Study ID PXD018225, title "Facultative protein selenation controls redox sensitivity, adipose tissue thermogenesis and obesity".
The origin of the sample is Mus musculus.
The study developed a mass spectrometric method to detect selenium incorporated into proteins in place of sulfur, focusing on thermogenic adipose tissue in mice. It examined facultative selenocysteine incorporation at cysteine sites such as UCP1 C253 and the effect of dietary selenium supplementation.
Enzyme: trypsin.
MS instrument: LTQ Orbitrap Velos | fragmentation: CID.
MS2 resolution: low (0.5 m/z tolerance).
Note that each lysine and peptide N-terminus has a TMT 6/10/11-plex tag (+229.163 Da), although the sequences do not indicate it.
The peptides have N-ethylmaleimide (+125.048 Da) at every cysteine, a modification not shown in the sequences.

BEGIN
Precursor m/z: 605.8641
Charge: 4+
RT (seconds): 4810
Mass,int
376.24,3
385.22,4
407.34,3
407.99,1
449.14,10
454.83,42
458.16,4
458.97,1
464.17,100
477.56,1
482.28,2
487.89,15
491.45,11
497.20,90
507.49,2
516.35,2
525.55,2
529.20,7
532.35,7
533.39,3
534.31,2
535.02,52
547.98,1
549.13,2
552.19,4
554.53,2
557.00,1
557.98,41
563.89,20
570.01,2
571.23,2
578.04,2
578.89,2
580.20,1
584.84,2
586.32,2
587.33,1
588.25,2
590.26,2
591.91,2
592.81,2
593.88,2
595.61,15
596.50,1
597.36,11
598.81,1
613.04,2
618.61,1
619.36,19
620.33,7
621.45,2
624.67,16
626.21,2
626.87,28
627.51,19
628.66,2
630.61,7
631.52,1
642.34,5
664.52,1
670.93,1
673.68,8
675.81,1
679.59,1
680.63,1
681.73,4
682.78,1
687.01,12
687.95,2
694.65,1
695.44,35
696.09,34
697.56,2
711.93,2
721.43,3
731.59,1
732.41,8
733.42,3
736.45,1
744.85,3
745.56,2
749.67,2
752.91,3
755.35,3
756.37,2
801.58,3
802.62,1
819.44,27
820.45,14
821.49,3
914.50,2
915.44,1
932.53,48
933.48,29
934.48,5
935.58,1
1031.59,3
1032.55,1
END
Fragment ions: {"385.22": "y3 +PIR", "532.35": "y4 +F", "619.36": "y5 +S", "732.41": "y6 +L", "819.44": "y7 +S", "932.53": "y8 +L", "1031.59": "y9 +V", "516.35": "y9 2+", "626.87": "b6 2+", "695.44": "b7 2+ +H", "497.20": "b8 3+ +V", "535.02": "b9 3+ +L", "563.89": "b10 3+ +S", "533.39": "y4 13C", "620.33": "y5 13C", "733.42": "y6 13C", "820.45": "y7 13C", "933.48": "y8 13C", "1032.55": "y9 13C"}
Proposed sequence: IIKPCNHVLSLSFPIR (0.99)
Theoretical neutral mass: 2419.4179 Da; Intensity explained: 46%; Taxon: Mus musculus; Residues the ladder does not order: I1-N6, P14-R16